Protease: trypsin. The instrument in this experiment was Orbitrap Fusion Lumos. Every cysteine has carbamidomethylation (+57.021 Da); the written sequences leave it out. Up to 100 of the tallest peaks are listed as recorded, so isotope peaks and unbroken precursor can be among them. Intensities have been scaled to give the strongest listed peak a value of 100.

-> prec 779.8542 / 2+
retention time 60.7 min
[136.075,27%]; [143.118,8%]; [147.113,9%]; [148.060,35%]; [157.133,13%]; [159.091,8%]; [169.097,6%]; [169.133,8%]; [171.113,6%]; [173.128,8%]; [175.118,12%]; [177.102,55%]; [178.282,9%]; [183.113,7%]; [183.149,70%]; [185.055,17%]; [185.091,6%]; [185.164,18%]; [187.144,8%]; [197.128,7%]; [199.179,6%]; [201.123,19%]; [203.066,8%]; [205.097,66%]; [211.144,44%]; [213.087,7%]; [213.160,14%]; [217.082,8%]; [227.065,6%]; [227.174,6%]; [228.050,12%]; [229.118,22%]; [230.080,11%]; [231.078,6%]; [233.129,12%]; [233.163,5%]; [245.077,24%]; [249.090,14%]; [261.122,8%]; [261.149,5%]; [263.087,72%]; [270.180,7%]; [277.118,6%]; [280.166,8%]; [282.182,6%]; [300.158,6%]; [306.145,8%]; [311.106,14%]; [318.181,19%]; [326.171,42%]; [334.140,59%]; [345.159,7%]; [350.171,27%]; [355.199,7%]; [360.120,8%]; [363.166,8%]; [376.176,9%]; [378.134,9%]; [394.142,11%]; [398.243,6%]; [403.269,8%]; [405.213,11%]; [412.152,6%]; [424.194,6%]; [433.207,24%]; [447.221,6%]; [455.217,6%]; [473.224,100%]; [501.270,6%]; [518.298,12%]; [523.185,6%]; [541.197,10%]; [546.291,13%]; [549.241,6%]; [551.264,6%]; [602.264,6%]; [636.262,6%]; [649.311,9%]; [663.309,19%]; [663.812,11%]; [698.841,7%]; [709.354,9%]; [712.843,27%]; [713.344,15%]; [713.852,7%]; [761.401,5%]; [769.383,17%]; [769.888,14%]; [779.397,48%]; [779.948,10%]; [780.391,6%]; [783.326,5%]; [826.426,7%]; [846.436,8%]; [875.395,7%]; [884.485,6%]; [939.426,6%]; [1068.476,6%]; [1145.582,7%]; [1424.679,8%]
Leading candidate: GFEVLYM(+15.99)TEPIDE
Confidence: almost certain
Lower-ranked matches: none
PTMs: oxidation on M7
Molecular formula: C70H103N13O25S
Calculated mass: 1557.6909 Da
Error: +1.9 ppm
Backbone bonds with an ion: 9 of 12
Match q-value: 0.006
Order not fixed by the main ion series: G1-F2, M7-T8, P10-I11
Interpreted peaks: 148.060 y1; 263.087 y2; 473.224 y4; 602.264 y5; 205.097 b2; 334.140 b3; 433.207 b4; 546.291 b5; 709.354 b6; 245.077 y2-H2O; 455.217 y4-H2O; 939.426 b8-H2O; 1068.476 b9-H2O; 177.102 a2; 306.145 a3; 405.213 a4; 518.298 a5; 326.171 internal PID; 360.120 internal M(+15.99)TE-H2O; 378.134 internal M(+15.99)TE; 394.142 internal YM(+15.99)T-H2O; 412.152 internal YM(+15.99)T; 541.197 internal YM(+15.99)TE; 136.075 imm Y